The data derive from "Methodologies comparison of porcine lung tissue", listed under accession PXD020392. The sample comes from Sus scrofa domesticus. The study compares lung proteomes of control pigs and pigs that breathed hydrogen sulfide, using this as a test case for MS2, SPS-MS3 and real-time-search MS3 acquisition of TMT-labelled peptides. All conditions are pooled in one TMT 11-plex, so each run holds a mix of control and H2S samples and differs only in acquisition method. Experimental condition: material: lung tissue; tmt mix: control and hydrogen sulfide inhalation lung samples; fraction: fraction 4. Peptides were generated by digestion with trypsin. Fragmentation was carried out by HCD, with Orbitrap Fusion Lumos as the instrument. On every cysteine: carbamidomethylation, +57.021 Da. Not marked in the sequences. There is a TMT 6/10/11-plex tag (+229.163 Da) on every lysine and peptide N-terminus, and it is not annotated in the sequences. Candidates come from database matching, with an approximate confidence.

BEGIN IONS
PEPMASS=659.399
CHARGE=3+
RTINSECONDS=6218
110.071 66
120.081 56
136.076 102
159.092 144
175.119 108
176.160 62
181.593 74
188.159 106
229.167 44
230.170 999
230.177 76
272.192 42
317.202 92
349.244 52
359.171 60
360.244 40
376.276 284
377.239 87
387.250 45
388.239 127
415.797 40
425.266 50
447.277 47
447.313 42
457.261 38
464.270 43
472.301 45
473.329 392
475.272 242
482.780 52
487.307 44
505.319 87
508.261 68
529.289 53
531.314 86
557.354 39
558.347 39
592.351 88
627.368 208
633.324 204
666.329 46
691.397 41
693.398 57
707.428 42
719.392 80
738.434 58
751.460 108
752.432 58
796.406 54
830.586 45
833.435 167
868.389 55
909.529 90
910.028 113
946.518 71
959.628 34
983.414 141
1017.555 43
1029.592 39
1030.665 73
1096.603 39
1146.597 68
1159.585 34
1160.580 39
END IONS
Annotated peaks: y1+ +K (376.276) | y2+ +P (473.329) | y3+ +K (830.586) | y3++ (415.797) | y4+ +E (959.628) | y5+ +A (1030.665) | y9++ (751.460) | b1+ +S (317.202) | b2+ +A (388.239) | b3+ +S (475.272) | b5+ +PF (719.392) | b6+ +N (833.435) | b7+ +L (946.518) | b8+ +A (1017.555) | b9+ +E (1146.597) | b10++ +K (752.432) | b3-H2O+ (457.261) | a2+ (360.244) | a3+ (447.277) | a5+ (691.397) | PFN internal (359.171) | AEK internal (558.347) | Imm-F (120.081) | tag ion (230.170)
Proposed sequence: SASPFNLAEKPK
Confidence: 99%
PTMs: only the fixed ones
Molecular formula: C82[13C]12H153N18[15N]3O24
Protein match: Proteasome adapter and scaffold protein ECM29 (KIAA0368, A0A0B8RVS2)
Species: Sus scrofa
Measured neutral mass: 1975.175 Da
Apparently also in the isolation window: YDTGSDDWDTSEK (3+, m/z 659.64): y2+ (505.319) | b2+ (508.261) | y3+ (592.351) | b4+ (666.329) | y4+ (693.398) | b6+ (868.389) | b7+ (983.414)